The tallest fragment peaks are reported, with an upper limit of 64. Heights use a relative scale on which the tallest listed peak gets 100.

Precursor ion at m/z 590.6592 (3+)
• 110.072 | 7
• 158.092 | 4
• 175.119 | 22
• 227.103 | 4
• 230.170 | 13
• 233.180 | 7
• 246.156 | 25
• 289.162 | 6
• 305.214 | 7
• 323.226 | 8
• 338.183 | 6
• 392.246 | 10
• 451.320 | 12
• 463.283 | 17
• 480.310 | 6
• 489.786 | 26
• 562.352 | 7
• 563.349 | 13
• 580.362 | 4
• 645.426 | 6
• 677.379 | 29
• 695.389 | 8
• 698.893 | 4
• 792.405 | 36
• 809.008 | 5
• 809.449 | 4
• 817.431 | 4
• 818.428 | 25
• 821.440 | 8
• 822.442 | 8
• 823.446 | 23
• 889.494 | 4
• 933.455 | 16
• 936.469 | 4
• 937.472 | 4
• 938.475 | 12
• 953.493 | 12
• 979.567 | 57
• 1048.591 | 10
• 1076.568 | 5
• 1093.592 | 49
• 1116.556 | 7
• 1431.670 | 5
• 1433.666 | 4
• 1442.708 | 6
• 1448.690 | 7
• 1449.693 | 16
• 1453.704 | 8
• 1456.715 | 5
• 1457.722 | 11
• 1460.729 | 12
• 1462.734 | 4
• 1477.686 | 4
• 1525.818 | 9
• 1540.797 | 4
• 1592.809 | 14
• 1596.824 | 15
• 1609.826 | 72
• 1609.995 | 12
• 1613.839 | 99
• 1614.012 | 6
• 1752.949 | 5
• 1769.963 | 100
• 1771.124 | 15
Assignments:
precursor 1769.963
y7 1093.592
b5 792.405
b4 677.379
y6²⁺ 489.786
y2 246.156
y1 175.119
b2 463.283
b1 392.246
intact tag 305.214
b3 562.352
y7-NH3 1076.568
y1-NH3 158.092
Possible identities:
1. (+304.21)-SAVDN(+0.98)GK(+304.21)NEAR (prob. 99%)
Chemical formula: C61[13C]14H126N18[15N]4O26
Precursor mass error: -0.4 ppm
Taxon: Python bivittatus
Measured neutral mass: 1768.956 Da

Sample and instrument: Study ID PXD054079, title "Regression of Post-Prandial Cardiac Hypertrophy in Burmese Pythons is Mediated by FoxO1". Sample organism: Python bivittatus. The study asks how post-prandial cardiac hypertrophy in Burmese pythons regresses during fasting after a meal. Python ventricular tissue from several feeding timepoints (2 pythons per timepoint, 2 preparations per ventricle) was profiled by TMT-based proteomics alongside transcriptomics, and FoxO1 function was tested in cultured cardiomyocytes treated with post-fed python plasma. Sample details: material: heart ventricle tissue; mixed: pooled feeding timepoints (TMT multiplex). Proteolysis was carried out with trypsin. Note that the instrument was Q Exactive HF-X. Charge deconvolution was applied to those fragments whose charge was readable.